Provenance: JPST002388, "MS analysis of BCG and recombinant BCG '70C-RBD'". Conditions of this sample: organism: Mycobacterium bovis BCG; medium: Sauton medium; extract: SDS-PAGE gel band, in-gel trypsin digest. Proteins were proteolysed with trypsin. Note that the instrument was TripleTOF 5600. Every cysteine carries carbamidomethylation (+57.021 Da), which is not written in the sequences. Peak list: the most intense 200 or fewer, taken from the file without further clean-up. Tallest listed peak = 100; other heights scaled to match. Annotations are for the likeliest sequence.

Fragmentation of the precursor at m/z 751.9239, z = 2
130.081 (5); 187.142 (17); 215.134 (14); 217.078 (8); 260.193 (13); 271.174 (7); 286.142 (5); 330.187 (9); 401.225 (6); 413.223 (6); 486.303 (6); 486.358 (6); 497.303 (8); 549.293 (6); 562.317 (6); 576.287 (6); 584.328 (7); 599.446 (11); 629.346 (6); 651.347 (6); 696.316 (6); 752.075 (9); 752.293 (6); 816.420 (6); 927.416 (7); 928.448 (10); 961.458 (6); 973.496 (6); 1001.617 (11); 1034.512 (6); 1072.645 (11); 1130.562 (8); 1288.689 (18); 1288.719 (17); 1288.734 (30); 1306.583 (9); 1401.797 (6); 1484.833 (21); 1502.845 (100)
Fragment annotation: [(260.19, "y2 +LK"), (486.36, "y4 +LI"), (599.45, "y5 +L"), (1001.62, "y8 +CEI"), (1072.65, "y9 +A"), (1288.72, "y11 +TD"), (1401.80, "y12 +I"), (1130.56, "b10"), (187.14, "a2"), (1502.85, "precursor")]
ID: TITDACEILLILK
Chance of being right: 99%
Lower-ranked matches: none
Calculated mass: 1501.8426 Da; Matched intensity: 44%; Bond coverage: 8 of 12; Order not fixed by the main ion series: T3-D4, C6-I8, L12-K13